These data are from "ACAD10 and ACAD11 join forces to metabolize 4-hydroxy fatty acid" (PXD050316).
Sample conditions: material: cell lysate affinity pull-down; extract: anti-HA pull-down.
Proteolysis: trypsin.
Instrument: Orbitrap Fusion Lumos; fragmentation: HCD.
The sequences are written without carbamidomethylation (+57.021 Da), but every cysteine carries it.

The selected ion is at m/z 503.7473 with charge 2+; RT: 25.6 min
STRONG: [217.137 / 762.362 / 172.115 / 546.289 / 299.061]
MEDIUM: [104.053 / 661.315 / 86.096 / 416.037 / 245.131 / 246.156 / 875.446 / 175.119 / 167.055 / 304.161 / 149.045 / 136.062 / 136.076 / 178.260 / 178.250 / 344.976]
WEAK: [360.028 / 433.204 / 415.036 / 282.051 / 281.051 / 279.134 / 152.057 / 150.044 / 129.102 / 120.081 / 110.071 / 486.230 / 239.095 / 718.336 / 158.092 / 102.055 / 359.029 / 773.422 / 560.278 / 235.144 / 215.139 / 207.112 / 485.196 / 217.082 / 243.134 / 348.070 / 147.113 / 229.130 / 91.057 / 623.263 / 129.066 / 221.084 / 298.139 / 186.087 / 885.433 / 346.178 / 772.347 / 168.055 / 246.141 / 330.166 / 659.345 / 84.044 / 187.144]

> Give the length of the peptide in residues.
The peptide is 8 residues long.

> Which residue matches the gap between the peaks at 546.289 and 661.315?
Gap of 115.026 observed, consistent with residue mass 115.027 for aspartate (D).

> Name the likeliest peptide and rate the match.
{"MITDLEER": 0.99}

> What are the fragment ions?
[(217.137, "a2"), (762.362, "y6"), (546.289, "y4"), (104.053, "M immonium"), (661.315, "y5"), (86.096, "L/I immonium"), (245.131, "b2"), (875.446, "y7"), (175.119, "y1"), (304.161, "y2"), (433.204, "y3"), (158.092, "y1-NH3"), (102.055, "E immonium"), (215.139, "IT internal"), (217.082, "TD internal"), (243.134, "LE internal"), (346.178, "b3"), (330.166, "ITD internal"), (84.044, "E-H2O immonium"), (187.144, "IT-CO internal")]

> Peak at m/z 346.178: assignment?
That peak, m/z 346.178, is b3: the first 3 residues (MIT), charge 1+.

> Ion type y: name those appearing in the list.
y1, y2, y3, y4, y5, y6 and y7.

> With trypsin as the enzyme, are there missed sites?
The peptide contains none.

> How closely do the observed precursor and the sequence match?
The error is 0.0 ppm, given a calculated m/z of 503.7473.